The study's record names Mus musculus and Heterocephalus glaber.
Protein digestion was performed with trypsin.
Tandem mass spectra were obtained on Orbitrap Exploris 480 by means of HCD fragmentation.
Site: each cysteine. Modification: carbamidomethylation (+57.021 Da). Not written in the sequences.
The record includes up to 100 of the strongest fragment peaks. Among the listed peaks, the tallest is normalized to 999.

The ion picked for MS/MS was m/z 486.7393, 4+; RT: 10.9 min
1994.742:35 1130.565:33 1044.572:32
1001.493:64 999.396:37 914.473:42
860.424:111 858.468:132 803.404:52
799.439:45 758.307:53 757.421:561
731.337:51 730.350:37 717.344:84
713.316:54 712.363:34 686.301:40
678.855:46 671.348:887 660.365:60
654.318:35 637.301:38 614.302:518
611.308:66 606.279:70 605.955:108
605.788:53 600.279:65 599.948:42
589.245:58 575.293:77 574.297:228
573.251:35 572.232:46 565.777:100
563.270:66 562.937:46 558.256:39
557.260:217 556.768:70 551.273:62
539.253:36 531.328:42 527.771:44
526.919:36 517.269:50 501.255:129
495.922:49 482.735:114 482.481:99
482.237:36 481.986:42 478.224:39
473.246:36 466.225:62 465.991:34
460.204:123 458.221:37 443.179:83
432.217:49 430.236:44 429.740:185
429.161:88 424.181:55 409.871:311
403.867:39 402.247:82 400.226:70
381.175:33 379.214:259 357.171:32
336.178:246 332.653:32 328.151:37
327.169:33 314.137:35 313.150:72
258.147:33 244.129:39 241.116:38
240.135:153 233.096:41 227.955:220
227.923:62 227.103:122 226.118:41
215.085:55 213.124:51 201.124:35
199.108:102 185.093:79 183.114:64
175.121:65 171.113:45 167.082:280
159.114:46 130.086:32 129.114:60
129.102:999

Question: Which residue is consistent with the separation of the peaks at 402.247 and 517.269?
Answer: Observed difference: 115.022. Matching residue: aspartate (D). Residue mass: 115.027.

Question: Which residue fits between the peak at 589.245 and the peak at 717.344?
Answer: The gap is 128.099, which matches lysine (K), residue mass 128.095.

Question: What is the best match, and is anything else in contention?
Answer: KESDEKPESDKPGDNIR - high

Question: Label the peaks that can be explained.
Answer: R immonium (129.11), y1+ (175.12), int PE-CO (199.11), int PE (227.10), b2-H2O+ (240.14), b2-NH3+ (241.12), int DK (244.13), b2+ (258.15), int PES (314.14), b3-H2O+ (327.17), b3-NH3+ (328.15), y6++ (336.18), y7++ (400.23), y3+ (402.25), y11+++ (409.87), int PESD (429.16), b4-NH3+ (443.18), b4+ (460.20), precursor-H2O++++ (482.24), precursor-NH3++++ (482.48), precursor-NH3++++ M+1 (482.74), y9++ (501.26), y4+ (517.27), y10-H2O++ (556.77), int PESDK (557.26), y15+++ (562.94), y15+++ M+1 (563.27), y10++ (565.78), b10++ (573.25), y5+ (574.30), b5+ (589.25), y11-NH3++ (605.79), y16+++ (605.96), y11++ (614.30), b11++ (637.30), y6-NH3+ (654.32), y6+ (671.35), b6+ (717.34), y7+ (799.44), y8+ (914.47), y9+ (1001.49)

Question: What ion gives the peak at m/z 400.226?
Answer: It is y7++ at m/z 400.226: the last 7 residues (KPGDNIR), charge 2+.

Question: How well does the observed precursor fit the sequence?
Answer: Taking 486.7381 as the calculated m/z, the error equals +2.5 ppm.

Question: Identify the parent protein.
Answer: Succinyl-CoA:3-ketoacid-coenzyme A transferase (GW7_19761, G5C4R0, Heterocephalus glaber), residues 308 to 324 (shared; other genes: 1).

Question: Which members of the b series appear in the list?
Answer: b2, b4, b5, b6, b10 and b11.